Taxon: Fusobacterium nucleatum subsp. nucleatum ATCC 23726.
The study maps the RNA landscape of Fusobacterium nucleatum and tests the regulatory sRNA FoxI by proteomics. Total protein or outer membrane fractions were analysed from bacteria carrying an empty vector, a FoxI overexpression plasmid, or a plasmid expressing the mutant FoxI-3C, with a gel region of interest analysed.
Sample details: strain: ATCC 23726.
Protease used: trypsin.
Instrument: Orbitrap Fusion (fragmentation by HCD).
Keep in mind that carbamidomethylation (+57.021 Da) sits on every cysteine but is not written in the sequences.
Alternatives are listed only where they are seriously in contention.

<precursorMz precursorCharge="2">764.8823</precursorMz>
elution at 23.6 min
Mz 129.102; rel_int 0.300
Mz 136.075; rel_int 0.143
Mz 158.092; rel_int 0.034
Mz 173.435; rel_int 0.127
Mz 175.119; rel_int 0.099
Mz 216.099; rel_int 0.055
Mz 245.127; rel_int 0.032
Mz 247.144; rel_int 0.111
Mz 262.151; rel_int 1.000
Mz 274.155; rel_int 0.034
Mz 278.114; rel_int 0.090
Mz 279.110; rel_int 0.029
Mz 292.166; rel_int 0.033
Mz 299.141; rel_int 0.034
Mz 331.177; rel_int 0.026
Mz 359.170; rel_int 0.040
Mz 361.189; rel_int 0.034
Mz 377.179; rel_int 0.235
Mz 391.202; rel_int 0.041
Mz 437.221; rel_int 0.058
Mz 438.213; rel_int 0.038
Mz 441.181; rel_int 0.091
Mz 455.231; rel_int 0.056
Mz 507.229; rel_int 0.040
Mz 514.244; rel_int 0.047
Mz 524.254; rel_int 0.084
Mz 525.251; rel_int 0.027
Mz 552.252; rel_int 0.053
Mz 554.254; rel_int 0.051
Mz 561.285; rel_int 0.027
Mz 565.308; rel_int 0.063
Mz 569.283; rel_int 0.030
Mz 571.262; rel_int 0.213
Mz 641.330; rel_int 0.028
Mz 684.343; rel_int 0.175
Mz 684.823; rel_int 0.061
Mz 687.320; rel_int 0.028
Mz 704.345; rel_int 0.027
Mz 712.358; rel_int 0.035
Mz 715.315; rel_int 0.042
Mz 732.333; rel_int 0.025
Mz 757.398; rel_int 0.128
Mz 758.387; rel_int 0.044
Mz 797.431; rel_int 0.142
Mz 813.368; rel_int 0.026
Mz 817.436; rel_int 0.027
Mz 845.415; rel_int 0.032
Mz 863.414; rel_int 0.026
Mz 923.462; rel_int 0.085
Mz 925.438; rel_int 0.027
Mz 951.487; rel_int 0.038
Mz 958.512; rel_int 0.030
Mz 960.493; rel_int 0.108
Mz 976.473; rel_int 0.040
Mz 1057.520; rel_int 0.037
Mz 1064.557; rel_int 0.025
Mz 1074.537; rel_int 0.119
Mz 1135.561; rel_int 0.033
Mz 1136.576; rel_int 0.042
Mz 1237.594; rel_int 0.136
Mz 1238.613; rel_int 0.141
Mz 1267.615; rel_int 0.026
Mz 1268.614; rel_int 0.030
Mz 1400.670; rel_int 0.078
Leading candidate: KYYNYLIGHN(+0.98)SR
Match confidence: 0.99
Calculated monoisotopic mass: 1527.7470 Da; Precursor error: +2.0 ppm; Matched intensity: 65%; Bond coverage: 11 of 11; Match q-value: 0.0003; Protein match: DegT/DnrJ/EryC1/StrS aminotransferase family protein (degT, D5RFH1); Species: Fusobacterium nucleatum; Observed mass: 1527.750 Da; Order taken from the database: none
Fragment assignments: 136.075 -> Y immonium; 158.092 -> y1-NH3; 175.119 -> y1; 245.127 -> y2-NH3; 262.151 -> y2; 274.155 -> b2-H2O; 278.114 -> int(YN); 292.166 -> b2; 359.170 -> y3-H2O; 377.179 -> y3; 391.202 -> int(NYL); 437.221 -> b3-H2O; 441.181 -> int(YYN); 455.231 -> b3; 514.244 -> y4; 552.252 -> b4-NH3; 569.283 -> b4; 571.262 -> y5; 684.343 -> y6; 704.345 -> a5; 715.315 -> b5-NH3; 732.333 -> b5; 797.431 -> y7; 845.415 -> b6; 958.512 -> b7; 960.493 -> y8; 1057.520 -> y9-NH3; 1074.537 -> y9; 1135.561 -> b9-NH3; 1237.594 -> y10; 1267.615 -> b10; 1268.614 -> b10 13C; 1400.670 -> y11